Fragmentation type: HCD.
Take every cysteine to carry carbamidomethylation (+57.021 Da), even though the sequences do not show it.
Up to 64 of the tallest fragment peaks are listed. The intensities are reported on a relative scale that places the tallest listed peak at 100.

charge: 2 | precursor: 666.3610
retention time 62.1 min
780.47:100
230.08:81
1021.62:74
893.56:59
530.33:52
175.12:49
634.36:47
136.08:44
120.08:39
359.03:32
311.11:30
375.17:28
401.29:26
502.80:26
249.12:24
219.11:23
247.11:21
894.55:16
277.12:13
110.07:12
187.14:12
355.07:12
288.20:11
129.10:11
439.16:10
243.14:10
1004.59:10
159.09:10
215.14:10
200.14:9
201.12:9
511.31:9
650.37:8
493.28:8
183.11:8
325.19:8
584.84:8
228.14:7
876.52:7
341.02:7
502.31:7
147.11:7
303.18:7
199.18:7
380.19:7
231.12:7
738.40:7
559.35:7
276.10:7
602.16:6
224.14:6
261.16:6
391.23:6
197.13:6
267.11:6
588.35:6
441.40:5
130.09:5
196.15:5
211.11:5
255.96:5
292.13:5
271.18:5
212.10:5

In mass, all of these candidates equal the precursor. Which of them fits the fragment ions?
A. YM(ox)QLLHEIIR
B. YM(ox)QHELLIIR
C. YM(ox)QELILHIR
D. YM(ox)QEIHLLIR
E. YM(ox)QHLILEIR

Choose A, YM(ox)QLLHEIIR. In terms of matched b and y ions, the counts are 11 for A, 9 for B, 8 for C, 9 for D and 9 for E.

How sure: secure, 99%
Assignments: 110.07 -> imm(H) | 136.08 -> imm(Y) | 175.12 -> y1 | 215.14 -> int. EI-CO | 243.14 -> int. EI | 247.11 -> b2-CH4SO | 267.11 -> int. HE | 271.18 -> y2-NH3 | 276.10 -> int. M(ox)Q | 288.20 -> y2 | 311.11 -> b2 | 375.17 -> b3-CH4SO | 380.19 -> int. LHE | 401.29 -> y3 | 439.16 -> b3 | 493.28 -> int. LLHE | 502.31 -> y8-H2O++ | 502.80 -> y8-NH3++ | 511.31 -> y8++ | 530.33 -> y4 | 584.84 -> y9++ | 634.36 -> p-CH4SO++ | 650.37 -> y5-NH3 | 780.47 -> y6 | 893.56 -> y7 | 1004.59 -> y8-NH3 | 1021.62 -> y8